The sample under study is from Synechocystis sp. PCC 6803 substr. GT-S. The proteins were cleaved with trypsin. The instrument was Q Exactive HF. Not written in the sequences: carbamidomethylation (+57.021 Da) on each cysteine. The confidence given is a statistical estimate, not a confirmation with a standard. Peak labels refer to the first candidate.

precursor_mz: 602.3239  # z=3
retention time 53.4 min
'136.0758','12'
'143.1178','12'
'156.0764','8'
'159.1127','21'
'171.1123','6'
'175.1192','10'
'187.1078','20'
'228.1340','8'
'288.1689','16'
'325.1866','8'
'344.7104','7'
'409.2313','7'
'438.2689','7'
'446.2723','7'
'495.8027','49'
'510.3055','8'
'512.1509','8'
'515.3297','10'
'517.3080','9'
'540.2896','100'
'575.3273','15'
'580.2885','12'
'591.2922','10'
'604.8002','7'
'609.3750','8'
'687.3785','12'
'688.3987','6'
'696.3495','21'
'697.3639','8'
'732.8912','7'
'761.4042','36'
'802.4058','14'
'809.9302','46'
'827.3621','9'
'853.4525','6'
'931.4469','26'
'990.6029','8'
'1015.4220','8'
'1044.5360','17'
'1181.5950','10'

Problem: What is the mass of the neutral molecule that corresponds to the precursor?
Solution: Neutral mass: 1803.950 Da; formula: (m/z − 1.00728) × 3.

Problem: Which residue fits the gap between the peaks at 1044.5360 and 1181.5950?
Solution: The spacing comes out at 137.0590. That corresponds to histidine (H), residue mass 137.0589.

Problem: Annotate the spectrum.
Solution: y1 at 175.1192; y4 at 515.3297; y6 at 687.3785; y7 at 802.4058; y8 at 931.4469; y9 at 1044.5360; y10 at 1181.5950; y13²⁺ at 732.8912; y14²⁺ at 761.4042; y15²⁺ at 809.9302; y15³⁺ at 540.2896; y16²⁺ at 853.4525; b2 at 187.1078; a2 at 159.1127; internal AV-CO at 143.1178; internal AV at 171.1123; internal VQ at 228.1340; internal PGAV at 325.1866; internal PGAVL at 438.2689; internal PGAVLH at 575.3273

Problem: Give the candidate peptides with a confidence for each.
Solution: VSPGAVLHIEDGDLVQR - secure